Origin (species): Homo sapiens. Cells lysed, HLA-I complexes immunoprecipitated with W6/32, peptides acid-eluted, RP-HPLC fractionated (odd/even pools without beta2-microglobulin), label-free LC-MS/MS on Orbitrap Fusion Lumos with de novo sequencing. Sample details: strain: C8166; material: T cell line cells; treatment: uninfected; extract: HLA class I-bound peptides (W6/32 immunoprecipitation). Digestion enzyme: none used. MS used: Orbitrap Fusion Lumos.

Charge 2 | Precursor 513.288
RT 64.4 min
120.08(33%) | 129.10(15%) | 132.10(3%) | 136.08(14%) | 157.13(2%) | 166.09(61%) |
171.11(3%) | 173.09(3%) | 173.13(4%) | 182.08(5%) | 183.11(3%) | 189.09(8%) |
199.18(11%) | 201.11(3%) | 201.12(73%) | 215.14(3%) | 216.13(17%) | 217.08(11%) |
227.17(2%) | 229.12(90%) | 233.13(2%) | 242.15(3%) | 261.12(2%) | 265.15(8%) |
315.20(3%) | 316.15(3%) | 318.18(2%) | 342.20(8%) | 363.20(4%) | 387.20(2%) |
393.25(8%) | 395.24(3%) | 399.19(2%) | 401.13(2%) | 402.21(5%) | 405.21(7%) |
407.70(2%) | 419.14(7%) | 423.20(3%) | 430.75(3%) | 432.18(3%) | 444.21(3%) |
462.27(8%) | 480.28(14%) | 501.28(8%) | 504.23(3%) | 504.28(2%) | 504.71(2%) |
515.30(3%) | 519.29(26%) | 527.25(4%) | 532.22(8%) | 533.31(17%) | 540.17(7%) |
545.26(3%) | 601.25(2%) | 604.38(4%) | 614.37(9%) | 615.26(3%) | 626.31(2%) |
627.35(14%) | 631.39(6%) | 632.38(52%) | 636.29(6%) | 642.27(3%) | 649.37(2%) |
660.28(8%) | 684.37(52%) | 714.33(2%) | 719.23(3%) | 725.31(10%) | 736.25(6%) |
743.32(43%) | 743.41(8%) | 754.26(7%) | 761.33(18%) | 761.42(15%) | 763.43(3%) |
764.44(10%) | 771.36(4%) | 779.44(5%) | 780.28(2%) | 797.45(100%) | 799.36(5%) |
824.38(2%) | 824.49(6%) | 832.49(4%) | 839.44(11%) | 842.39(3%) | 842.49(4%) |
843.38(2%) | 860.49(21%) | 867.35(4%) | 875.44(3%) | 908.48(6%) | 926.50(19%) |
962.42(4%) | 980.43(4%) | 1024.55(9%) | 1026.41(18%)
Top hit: VELGFSKVF (firm, 99%)
Molecular formula: C50H76N10O13 | Intensity explained: 55% | Bond coverage: 8 of 8 | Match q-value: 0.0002 | Protein match: Ribonucleoside-diphosphate reductase subunit M2 B (RRM2B, Q7LG56) | Species: Homo sapiens | Observed mass: 1024.561 Da | Order taken from the database: none
Ions assigned: 797.45 [y7] | 229.12 [b2] | 201.12 [a2] | 166.09 [y1] | 684.37 [y6] | 120.08 [imm F] | 860.49 [b8] | 926.50 [y8] | 216.13 [int SK] | 761.42 [b7] | 480.28 [y4] | 627.35 [y5] | 393.25 [y3] | 342.20 [b3] | 265.15 [y2] | 743.41 [b7-H2O] | 462.27 [y4-H2O] | 405.21 [int LGFS] | 908.48 [y8-H2O] | 779.44 [y7-H2O] | 832.49 [a8] | 363.20 [int FSK] | 430.75 [b8(2+)] | 315.20 [int SKV] | 171.11 [int LG] | 318.18 [int LGF] | 504.28 [p-H2O(2+)]